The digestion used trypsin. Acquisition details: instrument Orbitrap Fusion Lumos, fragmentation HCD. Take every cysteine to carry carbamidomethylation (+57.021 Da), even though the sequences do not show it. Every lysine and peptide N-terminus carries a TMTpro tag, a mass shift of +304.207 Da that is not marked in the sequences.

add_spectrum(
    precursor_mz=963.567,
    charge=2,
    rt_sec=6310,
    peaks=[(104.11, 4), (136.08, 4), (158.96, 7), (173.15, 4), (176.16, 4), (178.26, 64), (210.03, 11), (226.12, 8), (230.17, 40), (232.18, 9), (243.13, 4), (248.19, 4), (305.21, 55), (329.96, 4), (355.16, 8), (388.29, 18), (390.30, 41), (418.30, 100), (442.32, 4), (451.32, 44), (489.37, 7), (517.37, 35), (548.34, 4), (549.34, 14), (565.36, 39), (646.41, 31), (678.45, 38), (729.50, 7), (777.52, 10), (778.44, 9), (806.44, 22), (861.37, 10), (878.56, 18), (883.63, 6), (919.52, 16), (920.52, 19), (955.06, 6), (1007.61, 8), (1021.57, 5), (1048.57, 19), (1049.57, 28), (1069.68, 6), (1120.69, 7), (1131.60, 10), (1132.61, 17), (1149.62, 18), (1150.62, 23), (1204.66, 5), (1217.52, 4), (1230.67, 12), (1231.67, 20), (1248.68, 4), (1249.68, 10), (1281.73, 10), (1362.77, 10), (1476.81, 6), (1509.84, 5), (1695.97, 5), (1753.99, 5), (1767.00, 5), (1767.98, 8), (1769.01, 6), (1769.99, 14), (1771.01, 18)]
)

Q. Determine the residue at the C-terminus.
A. K (lysine).

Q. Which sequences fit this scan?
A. LVECLETVLNK (prob. 0.99)

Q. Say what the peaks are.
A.
243.13: int. LE
305.21: cleaved tag
390.30: a1
418.30: b1
451.32: y1
489.37: a2
517.37: b2
548.34: y2-NH3
565.36: y2
646.41: b3
678.45: y3
777.52: y4
778.44: a4
806.44: b4
878.56: y5
919.52: b5
920.52: b5 isotope
955.06: prec-NH3^2+
1007.61: y6
1048.57: b6
1120.69: y7
1131.60: b7-H2O
1149.62: b7
1150.62: b7 isotope
1230.67: b8-H2O
1248.68: b8

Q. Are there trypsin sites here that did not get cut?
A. The peptide contains none.

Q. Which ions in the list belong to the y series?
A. y1, y2, y3, y4, y5, y6 and y7.

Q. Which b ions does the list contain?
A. b1, b2, b3, b4, b5, b6, b7 and b8.